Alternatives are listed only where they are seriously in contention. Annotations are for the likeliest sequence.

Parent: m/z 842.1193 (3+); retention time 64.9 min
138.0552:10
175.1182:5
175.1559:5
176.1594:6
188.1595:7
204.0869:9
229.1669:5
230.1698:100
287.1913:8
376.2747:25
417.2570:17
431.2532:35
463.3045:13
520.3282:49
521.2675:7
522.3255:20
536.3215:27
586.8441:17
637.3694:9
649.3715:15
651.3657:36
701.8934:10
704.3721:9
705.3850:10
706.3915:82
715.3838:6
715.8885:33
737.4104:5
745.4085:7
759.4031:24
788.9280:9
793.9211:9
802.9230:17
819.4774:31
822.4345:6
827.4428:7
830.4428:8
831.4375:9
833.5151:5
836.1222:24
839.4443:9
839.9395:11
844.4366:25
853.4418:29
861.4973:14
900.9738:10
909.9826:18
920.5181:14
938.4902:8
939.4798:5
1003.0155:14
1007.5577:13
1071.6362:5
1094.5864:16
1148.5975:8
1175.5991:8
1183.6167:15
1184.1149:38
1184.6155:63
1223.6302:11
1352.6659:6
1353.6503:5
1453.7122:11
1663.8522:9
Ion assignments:
230.1698 → whole tag
287.1913 → b1
376.2747 → y1
431.2532 → b4(2+)
463.3045 → y2
520.3282 → y3
536.3215 → b6(2+)
586.8441 → b7(2+)
649.3715 → y4
651.3657 → b8(2+)
706.3915 → y5
715.8885 → b9(2+)
759.4031 → b10(2+)
793.9211 → b11-H2O(2+)
802.9230 → b11(2+)
819.4774 → y6
836.1222 → p-H2O(3+)
844.4366 → b12-H2O(2+)
853.4418 → b12(2+)
861.4973 → b4
900.9738 → b13-H2O(2+)
909.9826 → b13(2+)
920.5181 → y7
938.4902 → b14(2+)
1003.0155 → b15(2+)
1007.5577 → y8
1071.6362 → b6
1094.5864 → y9
1223.6302 → y10
1352.6659 → y11
1453.7122 → y12
1663.8522 → y14
Matches: {"[TMT6plex]-GC[Carbamidomethyl]GK[TMT6plex]PITEESSTLGEGSK[TMT6plex]": 0.99}
Precursor error: -3.9 ppm
Observed mass: 2523.336 Da
Stretches of unproven order: C2-K4, P5-I6

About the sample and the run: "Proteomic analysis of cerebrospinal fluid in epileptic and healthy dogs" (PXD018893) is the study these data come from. The origin of the sample is Canis lupus familiaris. Sample details: material: cerebrospinal fluid. Proteolytic enzyme: trypsin. MS/MS acquired on Q Exactive Plus.